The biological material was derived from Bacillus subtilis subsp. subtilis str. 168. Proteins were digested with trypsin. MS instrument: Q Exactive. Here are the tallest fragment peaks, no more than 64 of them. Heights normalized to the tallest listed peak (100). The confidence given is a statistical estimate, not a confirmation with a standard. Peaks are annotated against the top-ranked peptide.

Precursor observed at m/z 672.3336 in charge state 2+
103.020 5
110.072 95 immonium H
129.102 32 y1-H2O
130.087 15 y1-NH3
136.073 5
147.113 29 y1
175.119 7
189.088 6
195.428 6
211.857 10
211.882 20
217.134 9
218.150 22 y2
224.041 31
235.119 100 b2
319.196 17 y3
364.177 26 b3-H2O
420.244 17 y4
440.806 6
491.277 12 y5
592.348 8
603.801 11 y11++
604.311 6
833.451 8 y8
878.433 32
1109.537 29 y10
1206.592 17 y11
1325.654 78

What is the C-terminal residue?
K = lysine.

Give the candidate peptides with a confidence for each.
HPFEENVATTAK (0.99)

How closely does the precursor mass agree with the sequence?
The theoretical value, m/z 672.3331, yields a relative error of +0.7 ppm.

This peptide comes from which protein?
Probable fructose-bisphosphate aldolase (fbaA, P13243), residues 111 to 122.

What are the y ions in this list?
y1, y2, y3, y4, y5, y8, y10 and y11.

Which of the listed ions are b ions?
b2.